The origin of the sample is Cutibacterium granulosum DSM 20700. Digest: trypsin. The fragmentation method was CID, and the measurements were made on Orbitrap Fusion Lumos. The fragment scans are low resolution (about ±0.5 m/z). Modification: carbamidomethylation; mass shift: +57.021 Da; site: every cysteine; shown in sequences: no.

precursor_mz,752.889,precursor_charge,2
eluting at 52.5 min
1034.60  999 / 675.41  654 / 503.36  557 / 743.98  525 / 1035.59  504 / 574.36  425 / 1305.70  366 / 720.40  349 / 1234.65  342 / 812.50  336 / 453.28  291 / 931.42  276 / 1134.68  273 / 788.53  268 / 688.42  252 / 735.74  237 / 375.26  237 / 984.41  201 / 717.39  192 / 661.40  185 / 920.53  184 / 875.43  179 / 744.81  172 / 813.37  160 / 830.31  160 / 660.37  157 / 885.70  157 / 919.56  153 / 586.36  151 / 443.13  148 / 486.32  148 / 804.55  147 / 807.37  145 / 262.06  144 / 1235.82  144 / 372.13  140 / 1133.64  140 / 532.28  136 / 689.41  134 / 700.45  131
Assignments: 1034.60 y9 | 675.41 y6 | 503.36 y4 | 743.98 precursor-H2O²⁺ | 1035.59 y9+i | 574.36 y5 | 1305.70 y12 | 1234.65 y11 | 812.50 b8-H2O | 453.28 b5-H2O | 931.42 b9 | 788.53 y7 | 375.26 y3 | 717.39 b7 | 830.31 b8 | 919.56 y8 | 586.36 b6 | 486.32 y4-NH3 | 262.06 y2 | 1235.82 y11+i | 372.13 b4 | 1133.64 y10
Peptide: AQATVDMLTAQIDK (confidence 0.99)
Modified residues: none; Molecular formula: C63H109N17O23S; Calculated mass: 1503.7603 Da; Share of listed intensity explained: 68%; Precursor neutral mass: 1503.763 Da; Order taken from the database: A1-Q2, D13-K14